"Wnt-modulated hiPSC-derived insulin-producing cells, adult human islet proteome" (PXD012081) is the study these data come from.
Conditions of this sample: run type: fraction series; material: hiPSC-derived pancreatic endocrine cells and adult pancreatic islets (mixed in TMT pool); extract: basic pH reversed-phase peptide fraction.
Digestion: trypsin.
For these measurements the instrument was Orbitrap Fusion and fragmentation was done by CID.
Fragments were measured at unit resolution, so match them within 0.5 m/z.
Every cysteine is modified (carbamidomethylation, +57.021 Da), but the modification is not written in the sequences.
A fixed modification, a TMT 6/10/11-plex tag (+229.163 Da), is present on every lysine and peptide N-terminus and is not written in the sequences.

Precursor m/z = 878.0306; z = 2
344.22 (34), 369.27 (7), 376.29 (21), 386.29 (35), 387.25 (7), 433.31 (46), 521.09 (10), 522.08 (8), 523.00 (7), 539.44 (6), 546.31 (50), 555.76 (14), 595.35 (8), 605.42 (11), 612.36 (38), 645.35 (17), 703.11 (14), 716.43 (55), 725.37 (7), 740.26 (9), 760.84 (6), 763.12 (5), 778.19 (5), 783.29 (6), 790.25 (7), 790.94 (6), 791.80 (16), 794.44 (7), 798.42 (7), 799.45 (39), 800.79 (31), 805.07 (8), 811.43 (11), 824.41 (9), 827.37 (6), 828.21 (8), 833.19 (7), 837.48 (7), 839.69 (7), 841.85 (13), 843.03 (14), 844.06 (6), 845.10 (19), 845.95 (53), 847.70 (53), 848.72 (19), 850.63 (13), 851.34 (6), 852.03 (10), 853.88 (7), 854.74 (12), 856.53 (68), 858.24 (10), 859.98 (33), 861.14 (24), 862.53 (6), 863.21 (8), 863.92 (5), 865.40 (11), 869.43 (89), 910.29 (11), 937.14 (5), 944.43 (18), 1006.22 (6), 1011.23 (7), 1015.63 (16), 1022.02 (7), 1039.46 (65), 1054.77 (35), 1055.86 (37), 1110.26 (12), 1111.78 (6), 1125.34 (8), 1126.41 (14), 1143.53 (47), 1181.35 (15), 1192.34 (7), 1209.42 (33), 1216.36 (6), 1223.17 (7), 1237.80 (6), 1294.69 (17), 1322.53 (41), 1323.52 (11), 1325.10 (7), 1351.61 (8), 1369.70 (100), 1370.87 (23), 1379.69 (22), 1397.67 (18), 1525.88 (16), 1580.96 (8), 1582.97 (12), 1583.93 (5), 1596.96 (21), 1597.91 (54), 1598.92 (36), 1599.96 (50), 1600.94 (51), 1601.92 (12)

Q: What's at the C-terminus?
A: K, that is, lysine.

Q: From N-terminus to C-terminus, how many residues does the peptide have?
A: A total of 12 residues.

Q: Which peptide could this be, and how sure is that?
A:
* RPEQAVEAVLGK - 99%

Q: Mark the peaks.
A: 1369.70 [y11+]; 1039.46 [b7+]; 716.43 [y5+]; 546.31 [y3+]; 1143.53 [y9+]; 433.31 [y2+]; 1322.53 [b10+]; 612.36 [b3+]; 386.29 [b1+]; 1209.42 [b9+]; 1370.87 [y11+ iso1]; 1379.69 [b11+]; 376.29 [y1+]; 944.43 [y7+]; 1294.69 [a10+]; 645.35 [y4+]; 1015.63 [y8+]; 555.76 [b8++]; 605.42 [b9++]; 811.43 [b5+]; 1323.52 [b10+ iso1]; 910.29 [b6+]; 740.26 [b4+]; 595.35 [b3-NH3+]; 1351.61 [y11-H2O+ or a11+]; 387.25 [b1+ iso1]; 794.44 [b5-NH3+]; 827.37 [y6-H2O+]; 783.29 [a5+]